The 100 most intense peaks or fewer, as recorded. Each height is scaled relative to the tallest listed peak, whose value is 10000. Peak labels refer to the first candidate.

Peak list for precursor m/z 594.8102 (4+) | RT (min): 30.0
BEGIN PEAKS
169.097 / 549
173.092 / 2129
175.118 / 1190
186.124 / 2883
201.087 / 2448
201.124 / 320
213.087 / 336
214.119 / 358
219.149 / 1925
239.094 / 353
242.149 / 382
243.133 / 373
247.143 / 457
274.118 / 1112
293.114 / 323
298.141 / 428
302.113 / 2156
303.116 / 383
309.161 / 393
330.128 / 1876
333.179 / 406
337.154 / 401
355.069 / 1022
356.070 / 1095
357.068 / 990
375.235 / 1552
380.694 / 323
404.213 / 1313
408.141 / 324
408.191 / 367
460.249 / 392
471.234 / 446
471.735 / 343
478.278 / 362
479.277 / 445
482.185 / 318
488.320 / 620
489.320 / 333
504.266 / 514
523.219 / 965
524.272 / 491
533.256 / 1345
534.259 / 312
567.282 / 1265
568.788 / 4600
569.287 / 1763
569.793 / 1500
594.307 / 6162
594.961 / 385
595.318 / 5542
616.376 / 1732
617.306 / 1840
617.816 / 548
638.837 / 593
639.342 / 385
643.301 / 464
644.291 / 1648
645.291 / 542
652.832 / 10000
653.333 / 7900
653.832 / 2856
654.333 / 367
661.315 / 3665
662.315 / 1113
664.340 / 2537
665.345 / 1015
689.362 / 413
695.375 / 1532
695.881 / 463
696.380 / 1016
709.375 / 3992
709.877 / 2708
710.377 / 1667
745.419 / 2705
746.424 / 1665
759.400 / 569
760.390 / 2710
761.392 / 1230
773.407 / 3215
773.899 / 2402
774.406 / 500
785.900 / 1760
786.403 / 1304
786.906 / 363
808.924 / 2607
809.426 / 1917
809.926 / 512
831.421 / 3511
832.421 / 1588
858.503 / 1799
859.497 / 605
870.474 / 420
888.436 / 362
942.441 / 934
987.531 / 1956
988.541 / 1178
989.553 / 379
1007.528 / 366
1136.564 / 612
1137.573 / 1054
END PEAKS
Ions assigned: 333.179 y3 +GEK; 404.213 y4 +A; 533.256 y5 +E; 661.315 y6 +Q; 760.390 y7 +V; 380.694 y7(2+); 831.421 y8 +A; 870.474 b8; 1007.528 b9 +H; 504.266 b9(2+); 1136.564 b10 +E; 568.788 b10(2+); 617.306 b11(2+) +P; 652.832 b12(2+) +A; 709.375 b13(2+) +I; 773.407 b14(2+) +Q; 808.924 b15(2+) +A; 643.301 y6-18; 644.291 y6-17; 942.441 y9-17; 471.234 y9-18(2+); 695.375 b6-17; 169.097 internal-PA; 173.092 internal-EA-28; 201.087 internal-EA; 242.149 internal-IQ; 243.133 internal-LE; 298.141 internal-EPA; 330.128 internal-EAE; 471.735 y9-18(2+) iso1; 534.259 y5 iso1; 569.287 b10(2+) iso1; 569.793 b10(2+) iso2; 645.291 y6-17 iso1; 653.333 b12(2+) iso1; 653.832 b12(2+) iso2; 654.333 b12(2+) iso3; 662.315 y6 iso1; 696.380 b6-17 iso1; 709.877 b13(2+) iso1; 710.377 b13(2+) iso2; 761.392 y7 iso1; 809.426 b15(2+) iso1; 809.926 b15(2+) iso2; 832.421 y8 iso1
Best match: RLEAELASHEPAIQAVQEAGEK (0.99)
Mods: none | Chemical formula: C101H166N30O36 | Calculated monoisotopic mass: 2375.2081 Da | Matched intensity: 57% | Backbone bonds with an ion: 12 of 21 | Protein match: Spectrin alpha chain (NEZAVI_LOCUS11186, A0A9P0HHY6) | Position in protein: 1755-1776 | Precursor neutral mass: 2375.212 Da | Order not shown by the fragments: R1-S8, G20-K22

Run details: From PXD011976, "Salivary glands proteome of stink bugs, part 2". The analysed material came from Nezara viridula. The sample: material: salivary glands; sex and stage: mature female; extract: soluble protein extract, trypsin digest. The peptides result from digestion with trypsin. Data acquired on Q Exactive Plus.